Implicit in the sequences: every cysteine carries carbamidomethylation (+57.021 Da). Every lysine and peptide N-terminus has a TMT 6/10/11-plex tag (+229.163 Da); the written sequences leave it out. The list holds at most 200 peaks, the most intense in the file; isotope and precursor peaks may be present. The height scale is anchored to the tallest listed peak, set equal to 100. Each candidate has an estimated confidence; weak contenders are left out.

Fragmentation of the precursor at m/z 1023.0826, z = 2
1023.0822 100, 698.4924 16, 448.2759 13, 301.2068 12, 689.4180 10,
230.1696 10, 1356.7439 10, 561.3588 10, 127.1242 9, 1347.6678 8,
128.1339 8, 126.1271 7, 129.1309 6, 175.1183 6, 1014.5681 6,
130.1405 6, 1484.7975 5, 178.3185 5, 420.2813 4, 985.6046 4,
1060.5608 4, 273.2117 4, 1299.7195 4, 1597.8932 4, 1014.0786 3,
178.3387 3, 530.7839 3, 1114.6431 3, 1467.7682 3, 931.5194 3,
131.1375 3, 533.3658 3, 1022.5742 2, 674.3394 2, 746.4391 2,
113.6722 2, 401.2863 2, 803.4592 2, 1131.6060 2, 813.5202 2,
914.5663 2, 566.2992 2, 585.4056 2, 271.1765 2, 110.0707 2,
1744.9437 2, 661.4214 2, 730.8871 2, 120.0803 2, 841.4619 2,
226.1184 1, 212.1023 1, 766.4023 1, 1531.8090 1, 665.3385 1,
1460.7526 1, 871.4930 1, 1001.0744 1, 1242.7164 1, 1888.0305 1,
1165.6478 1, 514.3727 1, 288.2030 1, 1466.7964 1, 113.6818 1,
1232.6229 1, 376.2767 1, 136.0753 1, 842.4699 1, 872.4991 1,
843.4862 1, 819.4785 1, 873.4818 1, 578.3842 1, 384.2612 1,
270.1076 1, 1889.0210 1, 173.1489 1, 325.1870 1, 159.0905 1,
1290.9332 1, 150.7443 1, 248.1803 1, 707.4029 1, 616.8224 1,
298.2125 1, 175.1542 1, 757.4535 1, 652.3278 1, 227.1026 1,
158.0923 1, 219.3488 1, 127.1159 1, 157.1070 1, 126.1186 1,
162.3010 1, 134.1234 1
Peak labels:
- y1, 175.12
- y2, 288.20
- y3, 401.29
- y4, 514.37
- y5, 585.41
- y6, 698.49
- y7, 813.52
- y8, 914.57
- y9, 985.60
- y10, 1114.64
- y11, 1242.72
- y12, 1299.72
- y13, 1356.74
- y14, 1484.80
- y15, 1597.89
- y16, 1744.94
- b1, 301.21
- b2, 448.28
- b3, 561.36
- b4, 689.42
- b5, 746.44
- b6, 803.46
- b7, 931.52
- b8, 1060.56
- b9, 1131.61
- b11, 1347.67
- b12, 1460.75
- b13, 1531.81
- y1-H2O, 157.11
- y1-NH3, 158.09
- y2-NH3, 271.18
- y3-NH3, 384.26
- y14-H2O, 1466.80
- y14-NH3, 1467.77
- a1, 273.21
- a2, 420.28
- a3, 533.37
- a4, 661.42
- parent-H2O^2+, 1014.08
- parent-NH3^2+, 1014.57
- parent^2+, 1023.08
- internal IAL, 298.21
- F immonium, 120.08
- cleaved tag, 230.17
- reporter ion, 126.12
- reporter ion, 126.13
- reporter ion, 127.12
- reporter ion, 128.13
- reporter ion, 129.13
- reporter ion, 130.14
- reporter ion, 131.14
Shortlist:
* AFLQGGQEATDIALLLR (0.99)
Mods: only the fixed ones | Chemical formula: C89[13C]4H154N23[15N]O27 | Calculated monoisotopic mass: 2044.1520 Da | Bonds covered: 16 of 16 | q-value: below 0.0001 | Protein: Dynactin subunit 1 (DCTN1, Q14203) | Protein's organism: Homo sapiens | Precursor neutral mass: 2044.151 Da | Residues whose order the peaks leave open: none

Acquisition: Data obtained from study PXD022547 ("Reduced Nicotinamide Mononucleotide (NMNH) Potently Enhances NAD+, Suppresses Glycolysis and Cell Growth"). Biological source: Homo sapiens. Sample conditions: material: cultured cells. Digestion of the proteins employed trypsin. Instrument = Orbitrap Fusion Lumos; fragmentation = HCD.